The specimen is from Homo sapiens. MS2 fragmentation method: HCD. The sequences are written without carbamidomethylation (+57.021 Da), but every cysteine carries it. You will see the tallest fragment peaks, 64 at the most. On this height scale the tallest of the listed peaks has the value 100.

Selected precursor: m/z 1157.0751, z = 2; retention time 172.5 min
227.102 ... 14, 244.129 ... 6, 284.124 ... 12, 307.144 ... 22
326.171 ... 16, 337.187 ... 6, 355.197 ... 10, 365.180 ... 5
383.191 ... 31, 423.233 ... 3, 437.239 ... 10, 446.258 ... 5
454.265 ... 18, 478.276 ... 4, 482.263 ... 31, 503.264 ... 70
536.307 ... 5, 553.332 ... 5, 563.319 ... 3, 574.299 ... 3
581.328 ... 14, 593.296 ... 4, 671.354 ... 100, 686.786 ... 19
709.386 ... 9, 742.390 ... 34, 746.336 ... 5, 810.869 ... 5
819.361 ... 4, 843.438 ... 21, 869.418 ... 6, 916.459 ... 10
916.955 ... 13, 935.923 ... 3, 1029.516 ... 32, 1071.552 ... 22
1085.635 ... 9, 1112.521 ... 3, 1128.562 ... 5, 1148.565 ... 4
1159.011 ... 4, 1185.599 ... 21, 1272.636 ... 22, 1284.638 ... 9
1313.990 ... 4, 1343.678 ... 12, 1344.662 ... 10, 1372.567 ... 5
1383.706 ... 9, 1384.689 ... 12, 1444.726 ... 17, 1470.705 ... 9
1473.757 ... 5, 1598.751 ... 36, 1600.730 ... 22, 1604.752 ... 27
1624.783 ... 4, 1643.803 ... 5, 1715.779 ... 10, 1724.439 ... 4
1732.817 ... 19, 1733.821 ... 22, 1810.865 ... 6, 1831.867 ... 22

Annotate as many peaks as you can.
y2 +CK = 307.144 | y4 +PV = 503.264 | y5 +A = 574.299 | y6 +P = 671.354 | y7 +A = 742.390 | y8 +T = 843.438 | y9 +W = 1029.516 | y11 +GV = 1185.599 | y12 +S = 1272.636 | y13 +A = 1343.678 | y14 +T = 1444.726 | y15 +C = 1604.752 | y16 +Q = 1732.817 | y17 +V = 1831.867 | b4 = 383.191 | b5 +V = 482.263 | b6 +V = 581.328 | b7 +Q = 709.386 | b8 +C = 869.418 | b13 = 1284.638 | b14 +W = 1470.705 | b18 = 1810.865 | y16-NH3 = 1715.779 | b4-H2O = 365.180 | b6-H2O = 563.319 | b16-H2O = 1624.783 | a4 = 355.197 | a5 = 454.265 | a6 = 553.332 | precursor-NH3^2+ = 1148.565 | int PE = 227.102 | int SGV = 244.129 | int GPE = 284.124 | int PEV = 326.171 | int APAP = 337.187 | y16 iso1 = 1733.821

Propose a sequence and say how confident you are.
{"VGPEVVQCTASGVWTAPAPVCK": "firm, 99%"}

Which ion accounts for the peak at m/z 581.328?
Ion b6 is the peak at m/z 581.328: the first 6 residues (VGPEVV), charge 1+.

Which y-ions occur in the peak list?
y2, y4, y5, y6, y7, y8, y9, y11, y12, y13, y14, y15, y16 and y17.